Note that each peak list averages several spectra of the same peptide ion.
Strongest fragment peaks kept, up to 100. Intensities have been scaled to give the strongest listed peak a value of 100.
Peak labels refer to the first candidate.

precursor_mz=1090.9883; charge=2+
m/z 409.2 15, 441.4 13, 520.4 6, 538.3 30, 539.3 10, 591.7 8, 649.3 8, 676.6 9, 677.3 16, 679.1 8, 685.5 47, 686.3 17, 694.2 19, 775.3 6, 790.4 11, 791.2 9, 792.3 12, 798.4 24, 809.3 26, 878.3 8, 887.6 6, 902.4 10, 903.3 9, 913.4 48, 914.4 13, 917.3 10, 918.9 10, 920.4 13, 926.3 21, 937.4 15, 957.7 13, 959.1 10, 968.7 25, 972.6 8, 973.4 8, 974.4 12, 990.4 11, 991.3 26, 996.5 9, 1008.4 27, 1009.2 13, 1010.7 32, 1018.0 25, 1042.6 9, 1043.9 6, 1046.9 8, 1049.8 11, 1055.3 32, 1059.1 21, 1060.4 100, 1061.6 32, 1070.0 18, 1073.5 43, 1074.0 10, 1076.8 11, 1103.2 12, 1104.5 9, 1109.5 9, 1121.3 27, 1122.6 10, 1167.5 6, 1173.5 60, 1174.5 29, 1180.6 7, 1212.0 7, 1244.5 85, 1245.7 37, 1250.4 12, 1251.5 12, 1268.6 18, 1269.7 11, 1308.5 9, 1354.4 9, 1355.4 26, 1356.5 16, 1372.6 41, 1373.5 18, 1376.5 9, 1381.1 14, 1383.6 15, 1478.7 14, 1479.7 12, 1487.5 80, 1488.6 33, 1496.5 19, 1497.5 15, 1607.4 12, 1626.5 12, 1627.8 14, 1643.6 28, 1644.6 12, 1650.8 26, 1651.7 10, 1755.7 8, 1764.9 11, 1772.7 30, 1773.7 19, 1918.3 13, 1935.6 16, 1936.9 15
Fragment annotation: 409.2 [y3], 538.3 [y4], 685.5 [y5], 798.4 [y6], 913.4 [y7], 1060.4 [y8], 1173.5 [y9], 1244.5 [y10], 1372.6 [y11], 1487.5 [y12], 1650.8 [y13], 1764.9 [y14], 1055.3 [y17^2], 694.2 [b6], 809.3 [b7], 937.4 [b8], 1008.4 [b9], 1121.3 [b10], 1268.6 [b11], 1383.6 [b12], 1496.5 [b13], 1643.6 [b14], 1772.7 [b15], 1935.6 [b16], 520.4 [y4-18], 677.3 [b6-17], 792.3 [b7-17], 920.4 [b8-17], 990.4 [b9-18], 1250.4 [b11-18], 1251.5 [b11-17], 1626.5 [b14-17], 1755.7 [b15-17], 991.3 [b9-17 or y16^2], 539.3 [y4 isotope], 914.4 [y7 isotope], 1061.6 [y8 isotope], 1174.5 [y9 isotope], 1245.7 [y10 isotope], 1269.7 [b11 isotope], 1373.5 [y11 isotope], 1488.6 [y12 isotope], 1497.5 [b13 isotope], 1644.6 [b14 isotope], 1651.7 [y13 isotope], 1773.7 [b15 isotope]
Best match: AEESNYDQAIM(ox)DLFEYVK
Reliability: high, 99%
Modifications: oxidation on M11
Intensity explained: 64%
Bond coverage: 14 of 17
Protein match: Uncharacterized protein C21C3.14c (SPBC21C3.14c, Q9P7L0)
Protein's organism: Schizosaccharomyces pombe
Stretches of unproven order: E2-S4, V17-K18

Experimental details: Organism(s): Schizosaccharomyces pombe. MS/MS fragmentation: CID. Fragment tolerance: 0.5 m/z.